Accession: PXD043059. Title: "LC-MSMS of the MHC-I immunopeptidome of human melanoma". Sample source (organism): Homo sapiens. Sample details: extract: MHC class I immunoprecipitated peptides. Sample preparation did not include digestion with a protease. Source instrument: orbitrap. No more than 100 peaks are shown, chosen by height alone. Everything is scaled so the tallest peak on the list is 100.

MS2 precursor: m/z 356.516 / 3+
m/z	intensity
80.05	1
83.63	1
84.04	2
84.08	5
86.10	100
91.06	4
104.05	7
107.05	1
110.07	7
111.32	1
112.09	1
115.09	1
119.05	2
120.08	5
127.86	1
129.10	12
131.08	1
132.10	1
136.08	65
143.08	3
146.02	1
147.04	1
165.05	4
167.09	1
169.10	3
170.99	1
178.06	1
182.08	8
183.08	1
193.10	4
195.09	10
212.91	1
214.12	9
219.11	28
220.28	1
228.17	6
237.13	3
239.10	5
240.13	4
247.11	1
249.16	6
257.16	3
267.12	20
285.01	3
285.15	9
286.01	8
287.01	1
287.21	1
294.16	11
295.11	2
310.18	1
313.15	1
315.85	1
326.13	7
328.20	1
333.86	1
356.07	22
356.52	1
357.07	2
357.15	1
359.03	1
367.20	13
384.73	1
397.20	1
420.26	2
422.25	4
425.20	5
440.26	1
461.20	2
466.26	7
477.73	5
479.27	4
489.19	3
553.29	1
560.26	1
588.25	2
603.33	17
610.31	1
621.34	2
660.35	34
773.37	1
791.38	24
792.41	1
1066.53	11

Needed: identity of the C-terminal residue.
Y, tyrosine.

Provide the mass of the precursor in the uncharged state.
M = (m/z − 1.00728) × 3 = 1066.526 Da.

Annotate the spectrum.
- immonium L/I, 86.10
- immonium Y, 136.08
- y6, 660.35
- y7, 791.38
- internal YM-CO, 267.12
- y5, 603.33
- y3, 367.20
- internal GHV, 294.16
- internal GH, 195.09
- y1, 182.08
- y4, 466.26
- immonium H, 110.07
- immonium M, 104.05
- internal MGH, 326.13
- a2, 249.16
- internal VK, 228.17
- internal MGHV, 425.20
- immonium K-NH3, 84.08
- y8²⁺, 477.73
- y2, 239.10
- internal GHVK, 422.25
- internal HV, 237.13
- internal YMGH, 489.19
- internal YM, 295.11
- prec³⁺, 356.52
- internal GH-CO, 167.09
- y1 M+1, 183.08

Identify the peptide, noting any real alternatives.
IYMGHVKGY, near certain, 99%

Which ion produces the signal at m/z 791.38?
m/z 791.38 is identified as y7, representing the last 7 residues (MGHVKGY), charge 1+.

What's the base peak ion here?
m/z: 86.10 | Ion: immonium L/I | Description: the immonium ion of leucine or isoleucine